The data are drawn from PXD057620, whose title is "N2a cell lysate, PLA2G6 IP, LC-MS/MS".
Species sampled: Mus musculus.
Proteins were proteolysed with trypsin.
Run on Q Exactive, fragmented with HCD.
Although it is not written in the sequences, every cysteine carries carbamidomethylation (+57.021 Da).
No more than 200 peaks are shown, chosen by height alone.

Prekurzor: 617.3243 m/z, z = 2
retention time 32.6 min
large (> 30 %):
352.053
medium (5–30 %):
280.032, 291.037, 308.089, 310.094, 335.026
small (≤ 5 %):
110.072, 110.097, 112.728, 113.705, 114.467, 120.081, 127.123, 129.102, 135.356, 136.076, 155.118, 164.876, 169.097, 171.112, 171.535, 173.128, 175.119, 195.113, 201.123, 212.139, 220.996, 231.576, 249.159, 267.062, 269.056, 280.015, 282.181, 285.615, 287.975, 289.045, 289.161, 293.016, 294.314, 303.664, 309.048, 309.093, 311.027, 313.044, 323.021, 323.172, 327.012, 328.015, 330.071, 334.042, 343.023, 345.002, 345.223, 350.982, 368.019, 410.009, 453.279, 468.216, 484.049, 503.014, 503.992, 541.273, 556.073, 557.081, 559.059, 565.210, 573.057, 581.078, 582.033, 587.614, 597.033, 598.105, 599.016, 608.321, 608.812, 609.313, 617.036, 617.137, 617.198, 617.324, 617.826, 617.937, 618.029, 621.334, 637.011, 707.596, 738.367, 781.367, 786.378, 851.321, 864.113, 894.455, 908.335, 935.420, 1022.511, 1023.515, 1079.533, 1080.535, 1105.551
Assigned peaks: none
Ranking: unassigned
Neutral mass: 1232.634 Da